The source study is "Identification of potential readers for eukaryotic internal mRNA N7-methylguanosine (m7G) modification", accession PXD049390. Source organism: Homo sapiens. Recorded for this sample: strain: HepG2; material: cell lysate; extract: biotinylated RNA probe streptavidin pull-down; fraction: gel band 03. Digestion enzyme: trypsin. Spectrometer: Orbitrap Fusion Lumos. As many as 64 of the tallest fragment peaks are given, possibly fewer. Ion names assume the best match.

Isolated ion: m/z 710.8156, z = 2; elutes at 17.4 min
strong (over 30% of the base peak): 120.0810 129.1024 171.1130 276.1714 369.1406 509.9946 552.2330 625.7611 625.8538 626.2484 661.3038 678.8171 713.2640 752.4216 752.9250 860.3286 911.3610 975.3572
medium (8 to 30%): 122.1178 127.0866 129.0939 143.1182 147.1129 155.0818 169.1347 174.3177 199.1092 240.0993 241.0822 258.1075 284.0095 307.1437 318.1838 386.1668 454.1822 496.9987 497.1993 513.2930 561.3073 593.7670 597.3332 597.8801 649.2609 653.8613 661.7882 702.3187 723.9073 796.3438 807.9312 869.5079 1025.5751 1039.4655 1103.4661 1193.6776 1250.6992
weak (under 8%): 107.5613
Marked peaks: 147.1129 y1 +K | 307.1437 y2 +C[+57.0215] | 454.1822 y3 +M[+15.9949] | 713.2640 y6 +SGD | 860.3286 y7 +F | 975.3572 y8 +D | 1103.4661 y9 +K | 552.2330 y9^2+ | 625.7611 y10^2+ +F | 171.1130 b2 +VA | 318.1838 b3 +F | 561.3073 b5 +KD | 129.1024 y1-H2O | 649.2609 y6-CH4SO | 911.3610 y8-CH4SO | 593.7670 y10-CH4SO^2+ | 143.1182 a2 | 678.8171 prec-CH4SO^2+ | 120.0810 imm F
Proposed peptide: VAFKDFSGDM[+15.9949]C[+57.0215]K
ID confidence: secure
Modifications: oxidation on M10 and carbamidomethylation on C11; Molecular formula: C61H93N15O20S2; Monoisotopic mass: 1419.6163 Da; Cleavages seen: 8 of 11; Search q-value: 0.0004; Measured neutral mass: 1419.617 Da; Residues whose order the peaks leave open: V1-A2, S7-D9